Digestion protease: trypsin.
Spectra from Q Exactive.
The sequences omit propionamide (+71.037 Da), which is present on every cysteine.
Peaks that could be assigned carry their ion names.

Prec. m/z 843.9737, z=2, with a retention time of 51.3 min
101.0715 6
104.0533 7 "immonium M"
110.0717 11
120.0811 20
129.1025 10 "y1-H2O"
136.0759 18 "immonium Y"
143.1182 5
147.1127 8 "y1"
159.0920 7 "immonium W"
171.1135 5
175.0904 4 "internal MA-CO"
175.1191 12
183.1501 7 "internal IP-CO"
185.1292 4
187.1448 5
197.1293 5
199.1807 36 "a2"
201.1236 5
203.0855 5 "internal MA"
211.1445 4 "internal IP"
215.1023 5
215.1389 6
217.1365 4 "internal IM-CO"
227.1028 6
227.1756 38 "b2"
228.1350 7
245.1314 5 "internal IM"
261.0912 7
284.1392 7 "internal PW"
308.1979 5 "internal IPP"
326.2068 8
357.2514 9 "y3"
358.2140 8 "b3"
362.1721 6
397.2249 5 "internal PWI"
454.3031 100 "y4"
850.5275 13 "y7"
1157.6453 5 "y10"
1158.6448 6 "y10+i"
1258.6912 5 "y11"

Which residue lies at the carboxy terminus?
Lysine, written K.

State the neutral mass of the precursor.
That works out to 1685.933 Da: (m/z − 1.00728) × 2.

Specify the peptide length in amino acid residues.
15 amino acid residues.

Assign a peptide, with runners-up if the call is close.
{"LIMATGSYPWIPPIK": "99%"}